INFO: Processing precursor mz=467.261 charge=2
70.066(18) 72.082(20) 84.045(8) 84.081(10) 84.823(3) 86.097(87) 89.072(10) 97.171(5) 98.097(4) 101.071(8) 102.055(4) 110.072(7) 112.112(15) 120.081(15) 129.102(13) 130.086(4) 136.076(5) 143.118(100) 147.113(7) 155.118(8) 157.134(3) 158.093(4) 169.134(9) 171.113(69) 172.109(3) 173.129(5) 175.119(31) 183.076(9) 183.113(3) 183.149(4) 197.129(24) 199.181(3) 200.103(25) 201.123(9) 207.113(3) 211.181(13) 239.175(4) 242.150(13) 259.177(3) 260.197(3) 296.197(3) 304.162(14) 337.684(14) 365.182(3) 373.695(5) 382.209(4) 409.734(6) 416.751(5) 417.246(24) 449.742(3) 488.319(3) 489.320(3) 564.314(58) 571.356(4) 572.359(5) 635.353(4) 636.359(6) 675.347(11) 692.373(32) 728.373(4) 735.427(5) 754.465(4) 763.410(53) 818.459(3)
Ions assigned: {"84.045": "immonium E-18", "86.097": "immonium L/I", "101.071": "immonium Q", "102.055": "immonium E", "120.081": "immonium F", "143.118": "a(2)", "158.093": "y(1)-17", "171.113": "b(2)", "172.109": "internal AQ-28", "175.119": "y(1)", "200.103": "internal AQ", "242.150": "b(3)", "304.162": "y(2)", "337.684": "y(5)-18(2+)", "373.695": "y(6)-17(2+)", "382.209": "y(6)(2+)", "417.246": "y(3)", "564.314": "y(4)", "675.347": "y(5)-17", "692.373": "y(5)", "763.410": "y(6)"}
Potential peptides:
1) GLAQFLER [99%]
PTMs: none; Calculated mass: 932.5080 Da; Explained intensity: 67%; Backbone bonds with an ion: 6 of 7; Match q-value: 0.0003; From protein: Short stop, isoform H (shot, A1Z9J3); Residues: 5699-5706

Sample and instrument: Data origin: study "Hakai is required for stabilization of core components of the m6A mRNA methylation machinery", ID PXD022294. The sample material stems from Drosophila melanogaster. Sample details: strain: S2R+; material: cells; genotype: control knockdown (lacZ dsRNA). Proteolytic enzyme: trypsin. Run on Q Exactive Plus, fragmented with HCD.